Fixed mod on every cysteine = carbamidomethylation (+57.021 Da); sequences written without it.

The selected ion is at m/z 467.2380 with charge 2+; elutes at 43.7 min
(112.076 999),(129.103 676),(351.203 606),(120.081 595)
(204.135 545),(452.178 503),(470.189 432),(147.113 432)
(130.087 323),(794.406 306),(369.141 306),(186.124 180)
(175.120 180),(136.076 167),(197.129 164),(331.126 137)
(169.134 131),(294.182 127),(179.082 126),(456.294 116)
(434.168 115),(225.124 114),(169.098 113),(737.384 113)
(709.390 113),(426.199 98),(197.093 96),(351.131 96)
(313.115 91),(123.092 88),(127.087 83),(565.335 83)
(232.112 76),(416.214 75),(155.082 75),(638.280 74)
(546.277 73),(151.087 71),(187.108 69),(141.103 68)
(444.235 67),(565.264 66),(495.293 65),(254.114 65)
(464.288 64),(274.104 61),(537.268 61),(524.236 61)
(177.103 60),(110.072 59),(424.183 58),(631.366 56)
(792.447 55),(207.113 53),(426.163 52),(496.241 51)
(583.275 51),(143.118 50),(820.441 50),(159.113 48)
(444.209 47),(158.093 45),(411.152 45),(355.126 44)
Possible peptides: {"(+42.01)-PGGDTIFGK": 0.99}
Elemental formula: C42H64N10O14; Calculated mass: 932.4603 Da; Stretches of unproven order: none
Peak identities:
(112.076 999) a1,(129.103 676) y1-H2O,(351.203 606) y3,(120.081 595) F immonium
(204.135 545) y2,(452.178 503) b5-H2O,(470.189 432) b5,(147.113 432) y1
(130.087 323) y1-NH3,(794.406 306) y8,(369.141 306) b4,(186.124 180) y2-H2O
(175.120 180) none,(136.076 167) none,(197.129 164) none,(331.126 137) GGDT internal
(169.134 131) none,(294.182 127) none,(179.082 126) b2-H2O,(456.294 116) none
(434.168 115) none,(225.124 114) none,(169.098 113) a2,(737.384 113) y7
(709.390 113) none,(426.199 98) none,(197.093 96) b2,(351.131 96) b4-H2O
(313.115 91) none,(123.092 88) none,(127.087 83) none,(565.335 83) y5
(232.112 76) none,(416.214 75) none,(155.082 75) none,(638.280 74) none
(546.277 73) none,(151.087 71) none,(187.108 69) y2-NH3,(141.103 68) none
(444.235 67) none,(565.264 66) b6-H2O,(495.293 65) none,(254.114 65) b3
(464.288 64) y4,(274.104 61) GDT internal,(537.268 61) none,(524.236 61) none
(177.103 60) none,(110.072 59) none,(424.183 58) none,(631.366 56) none
(792.447 55) none,(207.113 53) none,(426.163 52) none,(496.241 51) none
(583.275 51) b6,(143.118 50) none,(820.441 50) none,(159.113 48) none
(444.209 47) none,(158.093 45) none,(411.152 45) none,(355.126 44) none

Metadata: Source species: Homo sapiens. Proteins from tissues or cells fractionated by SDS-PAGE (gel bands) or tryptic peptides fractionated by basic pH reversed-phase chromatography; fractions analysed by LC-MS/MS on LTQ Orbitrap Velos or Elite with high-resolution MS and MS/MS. The protein sample was treated with trypsin for digestion. How were the ions fragmented? By HCD.